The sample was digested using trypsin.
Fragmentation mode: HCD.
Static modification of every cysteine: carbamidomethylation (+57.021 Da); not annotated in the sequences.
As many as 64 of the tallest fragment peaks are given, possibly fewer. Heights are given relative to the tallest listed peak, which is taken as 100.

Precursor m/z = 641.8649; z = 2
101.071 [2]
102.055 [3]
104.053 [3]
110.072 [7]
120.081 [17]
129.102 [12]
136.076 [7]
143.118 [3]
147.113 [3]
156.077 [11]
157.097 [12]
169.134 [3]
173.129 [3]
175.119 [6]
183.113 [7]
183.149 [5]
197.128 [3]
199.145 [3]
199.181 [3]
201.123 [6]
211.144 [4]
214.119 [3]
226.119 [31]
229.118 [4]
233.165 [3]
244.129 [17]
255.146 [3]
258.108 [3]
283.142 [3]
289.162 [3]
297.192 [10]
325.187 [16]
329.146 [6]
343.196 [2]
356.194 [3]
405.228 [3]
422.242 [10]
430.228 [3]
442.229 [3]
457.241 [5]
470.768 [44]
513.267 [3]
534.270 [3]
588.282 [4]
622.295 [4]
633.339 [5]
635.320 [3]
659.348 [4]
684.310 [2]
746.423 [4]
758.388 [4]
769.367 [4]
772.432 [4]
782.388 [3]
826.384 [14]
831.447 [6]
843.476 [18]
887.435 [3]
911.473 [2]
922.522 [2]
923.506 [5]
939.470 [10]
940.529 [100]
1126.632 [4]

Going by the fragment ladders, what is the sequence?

The precursor ion at m/z 641.8649 carries charge 2+, so its neutral mass is 1281.715 Da.

y ions in order from the C-terminus, measured from water plus a proton (19.018):
y1 175.119: +156.101 = R
y3 405.228: +230.109 = a gap (could be E + T, or M + V, in either order)
y4 534.270: +129.042 = E
y5 633.339: +99.069 = V
y6 746.423: +113.084 = L/I
y7 843.476: +97.053 = P
y8 940.529: +97.053 = P
y10 1126.632: +186.103 = a gap (could be S + V, in either order)
End of the y ladder to MH+: 156.09 = a gap (could be R, or G + V, in either order)

b ions: N-terminus first, starting mass one proton (1.007):
b? 157.097: +156.090 = a gap (could be R, or G + V, in either order)
b? 244.129: +87.032 = S
b? 343.196: +99.067 = V

Reading, N- to C-terminus: [156.090 Da]SVPPLVE[230.109 Da]R (unresolved stretches are given as masses). Each L may be isoleucine.

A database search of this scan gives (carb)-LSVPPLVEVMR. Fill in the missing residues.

Gap 156.090 -> (carb)-L (156.090)
Gap 230.109 -> VM (230.109)
Total: 1281.711 Da calculated, 1281.715 Da from the precursor.

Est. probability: 99%
Annotated peaks: 940.53: y8 | 470.77: y8^2+ | 226.12: b2-H2O | 843.48: y7 | 244.13: b2 | 325.19: b3-H2O | 157.10: b1 | 129.10: a1 | 422.24: y7^2+ | 175.12: y1 | 201.12: int. VE-CO | 633.34: y5 | 183.15: int. PL-CO | 923.51: y8-NH3 | 229.12: int. VE | 211.14: int. PL | 746.42: y6 | 1126.63: y10 | 102.06: immonium E | 169.13: int. VP-CO | 104.05: immonium M | 197.13: int. VP | 405.23: y3 | 534.27: y4 | 922.52: y8-H2O | 343.20: b3